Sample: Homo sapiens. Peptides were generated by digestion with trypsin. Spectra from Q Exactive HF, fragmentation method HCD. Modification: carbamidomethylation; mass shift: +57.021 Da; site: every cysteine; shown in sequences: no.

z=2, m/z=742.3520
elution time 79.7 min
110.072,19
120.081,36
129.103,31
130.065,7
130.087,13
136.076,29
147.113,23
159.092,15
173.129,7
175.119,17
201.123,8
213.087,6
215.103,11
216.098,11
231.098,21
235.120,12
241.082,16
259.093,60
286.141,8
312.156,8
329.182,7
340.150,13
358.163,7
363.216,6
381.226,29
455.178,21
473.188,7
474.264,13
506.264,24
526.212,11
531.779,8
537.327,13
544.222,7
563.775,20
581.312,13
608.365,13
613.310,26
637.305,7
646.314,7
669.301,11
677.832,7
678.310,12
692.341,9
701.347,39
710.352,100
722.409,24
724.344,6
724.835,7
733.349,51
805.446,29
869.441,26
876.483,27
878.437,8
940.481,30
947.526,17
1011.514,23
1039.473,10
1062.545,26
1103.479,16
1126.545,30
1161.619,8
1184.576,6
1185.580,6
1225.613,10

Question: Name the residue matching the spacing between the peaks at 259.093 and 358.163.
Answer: Observed difference: 99.070. Matching residue: valine (V). Residue mass: 99.068.

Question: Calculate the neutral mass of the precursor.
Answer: Computed: 1482.689 Da. Method: (m/z − 1.00728) × 2.

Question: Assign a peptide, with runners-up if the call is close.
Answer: EEVDAAM(ox)NARPHK
Conf.: confident
Lower-ranked matches: none

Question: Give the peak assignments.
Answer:
Imm-H 110.072
y1-H2O+ 129.103
y1-NH3+ 130.087
y1+ 147.113
internal VD 215.103
a2+ 231.098
internal PH 235.120
b2-H2O+ 241.082
b2+ 259.093
internal VDA 286.141
b3-H2O+ 340.150
b3+ 358.163
y3-H2O+ 363.216
y3+ 381.226
b4-H2O+ 455.178
b4+ 473.188
y9-CH4SO++ 474.264
y9++ 506.264
b5-H2O+ 526.212
y10-CH4SO++ 531.779
y4+ 537.327
b5+ 544.222
y10++ 563.775
y11-CH4SO++ 581.312
y5+ 608.365
y11++ 613.310
b12++ 669.301
y12++ 677.832
precursor-CH4SO++ 710.352
y6+ 722.409
precursor-H2O++ 733.349
y7-CH4SO+ 805.446
y7+ 869.441
y8-CH4SO+ 876.483
y8+ 940.481
y9+ 1011.514
y10-CH4SO+ 1062.545
b10+ 1103.479
y10+ 1126.545
y11-CH4SO+ 1161.619
y11+ 1225.613

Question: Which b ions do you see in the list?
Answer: b2, b3, b4, b5, b10 and b12.